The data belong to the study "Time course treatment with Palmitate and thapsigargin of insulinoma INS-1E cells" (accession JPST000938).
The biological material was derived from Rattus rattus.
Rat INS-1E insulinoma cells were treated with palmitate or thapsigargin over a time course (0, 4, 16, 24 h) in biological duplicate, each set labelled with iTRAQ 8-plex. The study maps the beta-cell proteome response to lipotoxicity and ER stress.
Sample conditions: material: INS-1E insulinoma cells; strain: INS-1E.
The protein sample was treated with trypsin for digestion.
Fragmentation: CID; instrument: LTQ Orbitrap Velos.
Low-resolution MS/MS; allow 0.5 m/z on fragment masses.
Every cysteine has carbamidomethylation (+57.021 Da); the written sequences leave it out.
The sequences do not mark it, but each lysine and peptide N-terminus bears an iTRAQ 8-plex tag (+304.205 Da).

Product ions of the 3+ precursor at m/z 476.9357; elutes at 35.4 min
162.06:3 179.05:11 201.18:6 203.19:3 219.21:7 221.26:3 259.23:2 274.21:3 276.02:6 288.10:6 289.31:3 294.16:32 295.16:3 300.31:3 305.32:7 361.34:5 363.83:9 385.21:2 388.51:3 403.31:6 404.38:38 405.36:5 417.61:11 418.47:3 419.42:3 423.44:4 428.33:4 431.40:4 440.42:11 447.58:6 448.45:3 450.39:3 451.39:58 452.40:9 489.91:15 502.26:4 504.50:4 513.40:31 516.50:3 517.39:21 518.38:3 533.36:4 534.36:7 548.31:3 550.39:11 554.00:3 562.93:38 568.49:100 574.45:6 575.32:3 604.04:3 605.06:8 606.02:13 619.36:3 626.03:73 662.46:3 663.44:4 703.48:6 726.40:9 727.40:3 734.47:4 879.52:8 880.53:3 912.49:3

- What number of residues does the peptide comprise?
  7 residues long.

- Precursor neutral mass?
  A neutral mass of 1427.785 Da follows from (m/z − 1.00728) × 3.

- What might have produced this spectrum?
  VLGEKDC
Confidence: 0.99

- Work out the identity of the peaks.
  179.05 [y1] | 294.16 [y2] | 363.83 [y3++] | 404.38 [b1] | 405.36 [b1 iso1] | 428.33 [y4++] | 513.40 [y6++] | 517.39 [b2] | 518.38 [b2 iso1] | 568.49 [b5++] | 574.45 [b3] | 575.32 [b3 iso1] | 626.03 [b6++] | 703.48 [b4] | 726.40 [y3] | 727.40 [y3 iso1] | 912.49 [y5]